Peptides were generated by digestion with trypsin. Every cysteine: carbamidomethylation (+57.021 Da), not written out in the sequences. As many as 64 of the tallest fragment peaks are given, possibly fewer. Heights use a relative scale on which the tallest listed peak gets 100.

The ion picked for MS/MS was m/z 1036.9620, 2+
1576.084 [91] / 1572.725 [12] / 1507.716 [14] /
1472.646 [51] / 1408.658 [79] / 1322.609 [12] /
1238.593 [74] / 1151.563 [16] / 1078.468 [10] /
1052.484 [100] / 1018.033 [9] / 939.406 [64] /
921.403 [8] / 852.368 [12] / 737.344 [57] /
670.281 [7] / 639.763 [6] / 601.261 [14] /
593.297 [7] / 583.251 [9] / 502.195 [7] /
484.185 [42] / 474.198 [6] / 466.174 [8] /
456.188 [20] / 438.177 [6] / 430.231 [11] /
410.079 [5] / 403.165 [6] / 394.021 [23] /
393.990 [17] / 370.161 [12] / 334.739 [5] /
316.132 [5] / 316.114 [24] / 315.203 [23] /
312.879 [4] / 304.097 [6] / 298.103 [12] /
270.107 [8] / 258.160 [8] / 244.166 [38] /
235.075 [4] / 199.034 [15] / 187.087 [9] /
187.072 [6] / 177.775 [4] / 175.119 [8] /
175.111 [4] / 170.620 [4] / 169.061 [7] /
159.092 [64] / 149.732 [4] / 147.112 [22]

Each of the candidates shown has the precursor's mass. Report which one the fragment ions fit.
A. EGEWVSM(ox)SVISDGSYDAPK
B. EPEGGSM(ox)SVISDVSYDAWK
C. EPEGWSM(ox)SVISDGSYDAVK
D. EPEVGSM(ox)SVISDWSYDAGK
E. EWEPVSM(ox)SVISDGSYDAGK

Chosen: A (EGEWVSM(ox)SVISDGSYDAPK). Matches (b and y ions) = 16 for A, 1 for B, 1 for C, 1 for D and 2 for E.

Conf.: very strong, 99%
Assignments:
mz,ion
1052.484,y10
1408.658,y14-CH4SO
1238.593,y12
159.092,Imm-W
939.406,y9
737.344,y7
1472.646,y14
484.185,b4-H2O
244.166,y2
316.114,b3
315.203,y3
147.112,y1
1151.563,y11
601.261,b5
852.368,y8
298.103,b3-H2O
430.231,y4
583.251,b5-H2O
921.403,y9-H2O
593.297,y5
502.195,b4
169.061,b2-H2O
670.281,b6-H2O
187.072,b2
474.198,a4
316.132,int. EW
235.075,int. SM(ox)